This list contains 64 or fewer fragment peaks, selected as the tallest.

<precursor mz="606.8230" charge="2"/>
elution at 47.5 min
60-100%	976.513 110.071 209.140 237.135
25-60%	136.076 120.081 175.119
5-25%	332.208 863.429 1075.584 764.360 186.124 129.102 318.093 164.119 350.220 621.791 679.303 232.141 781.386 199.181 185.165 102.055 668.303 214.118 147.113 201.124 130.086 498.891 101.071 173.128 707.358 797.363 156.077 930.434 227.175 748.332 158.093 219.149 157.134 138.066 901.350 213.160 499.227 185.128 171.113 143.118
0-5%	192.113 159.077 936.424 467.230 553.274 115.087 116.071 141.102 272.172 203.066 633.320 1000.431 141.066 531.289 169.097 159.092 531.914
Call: HVLVMEEISR - firm, 99%
Mods: none
Elemental formula: C52H89N15O16S
Theoretical neutral mass: 1211.6332 Da
Mass error: -1.5 ppm
Matched intensity: 58%
Cleavages seen: 6 of 9
Taxon: Homo sapiens
What each peak is: E immonium = 102.06 | H immonium = 110.07 | y1-NH3 = 158.09 | int IS-CO = 173.13 | y1 = 175.12 | int VL-CO = 185.17 | int IS = 201.12 | a2 = 209.14 | int VL = 213.16 | b2 = 237.14 | b3-H2O = 332.21 | b3 = 350.22 | y5 = 633.32 | y6 = 764.36 | y7 = 863.43 | y8 = 976.51 | y9 = 1075.58

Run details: The specimen is from Homo sapiens. The sample: method: Q Exactive, LC-MS/MS. Frag. method: HCD.